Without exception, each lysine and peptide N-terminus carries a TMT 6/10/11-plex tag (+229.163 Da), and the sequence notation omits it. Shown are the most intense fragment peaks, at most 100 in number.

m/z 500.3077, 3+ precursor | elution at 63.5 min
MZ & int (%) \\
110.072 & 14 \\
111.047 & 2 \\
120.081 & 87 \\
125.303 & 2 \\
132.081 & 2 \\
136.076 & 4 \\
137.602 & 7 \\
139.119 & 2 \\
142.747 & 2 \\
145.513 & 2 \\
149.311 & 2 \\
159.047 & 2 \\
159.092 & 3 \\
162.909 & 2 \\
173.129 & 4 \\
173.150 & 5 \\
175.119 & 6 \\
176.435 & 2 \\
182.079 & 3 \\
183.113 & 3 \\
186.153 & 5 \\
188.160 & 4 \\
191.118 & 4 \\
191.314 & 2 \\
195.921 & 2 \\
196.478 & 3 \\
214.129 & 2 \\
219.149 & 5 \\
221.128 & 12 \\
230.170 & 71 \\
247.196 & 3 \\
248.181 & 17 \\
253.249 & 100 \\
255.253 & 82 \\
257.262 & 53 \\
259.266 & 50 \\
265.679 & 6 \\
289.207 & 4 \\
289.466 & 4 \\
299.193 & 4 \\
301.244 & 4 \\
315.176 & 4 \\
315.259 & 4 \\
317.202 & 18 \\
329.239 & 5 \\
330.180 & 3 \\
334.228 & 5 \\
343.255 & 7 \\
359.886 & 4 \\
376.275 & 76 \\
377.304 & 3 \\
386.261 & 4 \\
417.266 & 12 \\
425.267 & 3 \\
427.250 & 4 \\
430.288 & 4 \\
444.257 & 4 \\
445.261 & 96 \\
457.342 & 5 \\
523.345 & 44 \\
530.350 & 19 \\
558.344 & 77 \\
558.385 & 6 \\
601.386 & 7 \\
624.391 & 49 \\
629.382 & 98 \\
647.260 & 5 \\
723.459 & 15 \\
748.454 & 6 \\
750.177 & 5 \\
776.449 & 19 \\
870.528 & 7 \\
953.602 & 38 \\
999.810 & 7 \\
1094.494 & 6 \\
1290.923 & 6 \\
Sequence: SQIAFVTFK 99%
Modifications: only the fixed ones; Calculated monoisotopic mass: 1497.8961 Da; Intensity explained: 56%; Bond coverage: 8 of 8; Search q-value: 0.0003; Neutral mass: 1497.901 Da
Fragment ions: 629.382 = b4, 445.261 = b2, 120.081 = imm(F), 558.344 = b3, 376.275 = y1, 230.170 = tag ion, 624.391 = y3, 523.345 = y2, 530.350 = a3, 776.449 = b5, 317.202 = b1, 723.459 = y4, 417.266 = a2, 601.386 = a4, 870.528 = y5, 748.454 = a5, 289.207 = a1, 427.250 = b2-H2O

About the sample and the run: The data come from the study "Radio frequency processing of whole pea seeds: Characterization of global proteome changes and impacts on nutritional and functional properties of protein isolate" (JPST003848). Taxon: Lathyrus oleraceus subsp. oleraceus. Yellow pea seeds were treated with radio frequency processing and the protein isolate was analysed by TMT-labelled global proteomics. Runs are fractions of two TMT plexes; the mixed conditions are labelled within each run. Conditions of this sample: material: seed protein isolate. For digestion, trypsin was used. Instrument used: Q Exactive.